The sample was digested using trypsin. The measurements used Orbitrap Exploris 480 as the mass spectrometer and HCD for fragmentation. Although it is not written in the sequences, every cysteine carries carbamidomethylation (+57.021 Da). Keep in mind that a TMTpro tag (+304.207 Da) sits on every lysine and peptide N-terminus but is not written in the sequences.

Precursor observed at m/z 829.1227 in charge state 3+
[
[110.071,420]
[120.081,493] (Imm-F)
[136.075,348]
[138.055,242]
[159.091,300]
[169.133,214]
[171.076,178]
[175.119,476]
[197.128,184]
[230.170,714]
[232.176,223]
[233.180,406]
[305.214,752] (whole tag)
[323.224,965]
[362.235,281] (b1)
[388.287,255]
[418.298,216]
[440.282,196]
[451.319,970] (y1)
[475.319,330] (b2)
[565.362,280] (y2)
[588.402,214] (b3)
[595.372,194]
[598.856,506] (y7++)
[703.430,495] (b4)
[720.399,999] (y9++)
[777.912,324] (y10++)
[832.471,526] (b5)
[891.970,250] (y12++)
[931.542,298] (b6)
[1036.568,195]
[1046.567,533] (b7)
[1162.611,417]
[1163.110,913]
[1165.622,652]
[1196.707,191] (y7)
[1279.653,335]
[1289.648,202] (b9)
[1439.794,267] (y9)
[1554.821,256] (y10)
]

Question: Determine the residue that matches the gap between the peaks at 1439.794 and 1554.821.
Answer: A residue mass of 115.027, that of asparagine (N) with deamidation, matches the observed gap of 115.027.

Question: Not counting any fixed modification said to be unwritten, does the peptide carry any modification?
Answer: Yes, specifically deamidation on N7.

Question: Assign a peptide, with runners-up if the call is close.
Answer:
- GLIDEVN(+0.98)QDFTNRINK (99%)

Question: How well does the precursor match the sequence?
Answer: The theoretical m/z is 829.1229, which gives an error of -0.3 ppm.

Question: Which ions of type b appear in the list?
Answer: b1, b2, b3, b4, b5, b6, b7 and b9.